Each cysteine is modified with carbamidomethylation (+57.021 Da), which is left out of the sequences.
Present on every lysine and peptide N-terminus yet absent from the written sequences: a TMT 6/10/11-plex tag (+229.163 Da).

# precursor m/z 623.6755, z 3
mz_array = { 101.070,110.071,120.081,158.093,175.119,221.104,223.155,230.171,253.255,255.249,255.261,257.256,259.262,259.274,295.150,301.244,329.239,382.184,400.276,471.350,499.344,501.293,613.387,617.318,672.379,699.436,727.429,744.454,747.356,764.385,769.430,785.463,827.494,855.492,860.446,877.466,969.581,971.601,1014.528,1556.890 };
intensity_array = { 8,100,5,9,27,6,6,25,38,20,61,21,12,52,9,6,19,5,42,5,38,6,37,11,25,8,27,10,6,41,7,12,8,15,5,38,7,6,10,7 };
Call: VAVNNQHLFAFSHR (confident, 99%)
Chemical formula: C82[13C]4H130N25[15N]O21
Monoisotopic mass: 1868.0008 Da
Mass error: +2.0 ppm
Matched intensity: 63%
Cleavages seen: 10 of 13
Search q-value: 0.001
Source protein: Galectin (A0A0C5Q4G0)
Position in protein: 321-334
Protein's organism: Mytilus galloprovincialis
Residues the ladder does not order: A10-H13
Peak assignments:
ion	m/z
y1	175.119
y5	617.318
y6	764.385
y7	877.466
y8	1014.528
b1	329.239
b2	400.276
b3	499.344
b4	613.387
b5	727.429
b6	855.492
y1-17	158.093
y2-17	295.150
y3-17	382.184
y6-17	747.356
y7-17	860.446
a1	301.244
a3	471.350
a5	699.436
a6	827.494
immonium Q	101.070
immonium H	110.071
immonium F	120.081
cleaved tag	230.171

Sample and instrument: The sample is from Mytilus galloprovincialis. Sample conditions: run type: fraction series; material: hemocytes; tmt mix: 5 control and 5 Vibrio splendidus infected pools; fraction: high pH fraction 8. Enzyme: trypsin. Spectra from LTQ Orbitrap Elite.